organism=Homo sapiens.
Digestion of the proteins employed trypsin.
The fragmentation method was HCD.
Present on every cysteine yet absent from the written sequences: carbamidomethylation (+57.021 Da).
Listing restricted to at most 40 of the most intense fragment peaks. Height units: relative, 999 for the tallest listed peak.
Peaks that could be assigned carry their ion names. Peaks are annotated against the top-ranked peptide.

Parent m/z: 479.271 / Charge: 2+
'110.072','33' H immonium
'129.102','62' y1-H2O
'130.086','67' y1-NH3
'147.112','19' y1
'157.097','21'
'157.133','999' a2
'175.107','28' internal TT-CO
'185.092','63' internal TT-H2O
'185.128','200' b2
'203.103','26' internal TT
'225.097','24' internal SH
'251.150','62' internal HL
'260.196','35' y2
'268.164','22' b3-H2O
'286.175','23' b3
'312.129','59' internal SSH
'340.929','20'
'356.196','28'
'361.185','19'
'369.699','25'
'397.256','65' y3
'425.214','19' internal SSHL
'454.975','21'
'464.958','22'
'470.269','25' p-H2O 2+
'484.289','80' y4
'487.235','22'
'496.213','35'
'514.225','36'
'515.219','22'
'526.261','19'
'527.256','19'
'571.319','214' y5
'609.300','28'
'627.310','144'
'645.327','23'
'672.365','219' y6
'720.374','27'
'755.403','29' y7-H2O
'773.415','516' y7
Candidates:
1) AITTSSHLK (prob. 99%)
Elemental formula: C41H72N12O14
Theoretical neutral mass: 956.5291 Da
Bonds covered: 7 of 8
Protein: Zinc finger protein 562 (ZNF562, Q6V9R5)
Residues whose order the peaks leave open: A1-I2